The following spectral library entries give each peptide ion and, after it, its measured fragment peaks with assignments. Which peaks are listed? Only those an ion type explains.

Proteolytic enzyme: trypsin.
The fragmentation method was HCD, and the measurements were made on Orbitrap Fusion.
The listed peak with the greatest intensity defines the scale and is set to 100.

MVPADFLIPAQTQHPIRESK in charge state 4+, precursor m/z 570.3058
169.097 8 PA internal
203.121 29 a2
231.117 4 b2
263.102 4 DF internal
284.124 38 PAD internal
297.156 8 PAQ internal
376.187 5 DFL internal
431.193 18 PADF internal
464.585 14 y12+++
526.263 6 PAQTQ internal
544.277 24 PADFL internal
603.819 9 y10-NH3++
612.328 10 y10++
647.846 14 y11++
657.361 7 PADFLI internal
661.301 11 b6
663.322 9 PAQTQH internal
687.374 10 y12-H2O++
687.863 11 y12-NH3++
696.373 100 y12++
729.425 38 y6
752.915 9 y13++
774.383 11 b7
866.483 20 y7
994.545 7 y8
1095.586 12 y9
1223.643 5 y10
1294.690 4 y11
1391.738 9 y12
ID confidence: confident, 99%

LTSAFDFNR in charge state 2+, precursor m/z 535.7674
120.081 28 immonium F
131.082 10 SA-CO internal
158.092 3 y1-NH3
159.076 7 SA internal
161.092 4 TS-CO internal
171.076 8 TS-H2O internal
175.119 18 y1
187.144 48 a2
189.087 4 TS internal
197.128 19 b2-H2O
215.139 19 b2
235.108 4 FD-CO internal
262.119 2 FN internal
263.103 6 FD internal
272.136 7 y2-NH3
284.161 11 b3-H2O
289.163 4 y2
349.666 4 y5++
419.203 6 y3-NH3
419.697 2 y7-H2O++
421.171 2 SAFD internal
436.230 46 y3
551.257 32 y4
681.298 2 y5-NH3
698.325 45 y5
769.362 27 y6
838.383 5 y7-H2O
856.394 100 y7
939.431 3 y8-H2O
957.442 28 y8
ID confidence: confident, 99%

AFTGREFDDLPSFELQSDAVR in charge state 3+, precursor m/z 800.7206
157.097 6 PS-CO internal
167.082 5 PS-H2O internal
175.119 7 y1
185.092 7 PS internal
191.118 6 a2
219.113 2 b2
242.150 2 LQ internal
249.124 2 FT internal
277.119 5 EF internal
314.151 5 PSF-H2O internal
332.160 3 PSF internal
345.225 13 y3
364.151 2 SFE internal
460.252 5 y4
461.204 12 PSFE internal
511.223 3 b9-H2O++
520.228 2 b9++
533.282 2 b5
547.284 25 y5
574.289 3 PSFEL internal
615.810 2 y11-H2O++
624.815 12 y11++
657.333 4 y6-H2O
658.320 4 y6-NH3
659.808 2 b12-H2O++
675.342 33 y6
702.345 2 PSFELQ internal
788.426 36 y7
806.866 2 b14++
899.458 3 y8-H2O
917.468 27 y8
924.421 11 b8
1021.438 4 b9-H2O
1039.448 100 b9
1047.510 2 y9-NH3
1064.536 18 y9
1091.525 5 y19++
1124.538 3 a10
1133.558 4 y10-H2O
1151.568 28 y10
1152.535 60 b10
1230.612 5 y11-H2O
1248.621 35 y11
1308.623 2 a12
1318.605 5 b12-H2O
1336.619 5 b12
1483.679 2 b13
1612.726 4 b14
ID confidence: confident, 99%

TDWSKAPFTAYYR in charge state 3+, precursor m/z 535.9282
136.076 34 immonium Y
159.092 68 immonium W
175.119 30 y1
189.087 33 a2
200.139 34 KA internal
216.134 19 SK internal
217.082 31 b2
245.128 9 PF internal
269.161 10 SKA-H2O internal
274.118 11 WS internal
287.171 7 SKA internal
321.156 15 y2-NH3
338.183 17 y2
417.212 6 APFT internal
473.250 13 WSKA internal
501.246 36 y3
572.283 37 y4
656.307 6 y5-NH3
671.317 6 b6-H2O
673.331 55 y5
689.326 10 b6
820.397 19 y6
899.440 12 y7-H2O
917.451 100 y7
970.478 8 y8-H2O
988.487 43 y8
1203.616 7 y10
1204.622 7 y10 13C
ID confidence: confident, 99%

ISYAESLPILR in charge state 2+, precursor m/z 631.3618
136.076 100 immonium Y
173.129 23 a2
175.119 21 y1
183.113 4 b2-H2O
183.149 8 LP-CO internal
201.087 10 AE internal
201.123 26 b2
207.113 21 YA-CO internal
211.144 7 LP internal
223.108 24 SY-CO internal
235.108 15 YA internal
251.103 10 SY internal
271.177 3 y2-NH3
288.205 4 y2
322.140 9 SYA internal
324.227 4 LPI internal
346.176 22 b3-H2O
364.187 3 b3
427.218 3 ESLP internal
435.224 4 b4
451.183 5 SYAE internal
481.314 13 y4-NH3
498.340 53 y4
611.424 12 y5
698.456 47 y6
809.488 4 y7-H2O
827.499 55 y7
898.536 68 y8
1061.599 32 y9
1130.620 4 y10-H2O
1131.622 4 y10-H2O 13C
1148.632 23 y10
1149.635 32 y10 13C
ID confidence: confident, 99%

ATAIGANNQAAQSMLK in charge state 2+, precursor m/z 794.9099
145.097 6 a2
147.113 10 y1
155.081 30 b2-H2O
157.134 14 AI-CO internal
171.113 3 IG internal
173.092 10 b2
185.129 4 AI internal
200.103 3 QA internal
226.119 100 b3-H2O
242.150 8 AIG internal
243.109 4 NQ internal
244.129 12 b3
260.197 11 y2
329.219 13 a4
357.152 5 NNQ internal
357.213 3 b4
385.184 3 NQAA internal
391.237 6 y3
396.225 4 b5-H2O
428.189 4 ANNQ internal
467.262 4 b6-H2O
478.270 26 y4
588.315 3 y5-H2O
589.302 5 y5-NH3
606.328 18 y5
664.838 2 y13-NH3++
673.349 3 y13++
677.365 28 y6
748.402 35 y7
859.434 7 y8-NH3
876.460 15 y8
973.480 3 y9-NH3
990.503 19 y9
1087.518 8 y10-NH3
1104.545 27 y10
1158.550 3 y11-NH3
1175.582 18 y11
1214.594 4 y12-H2O
1215.580 16 y12-NH3
1232.605 79 y12
1345.686 8 y13
1416.726 3 y14
ID confidence: confident, 99%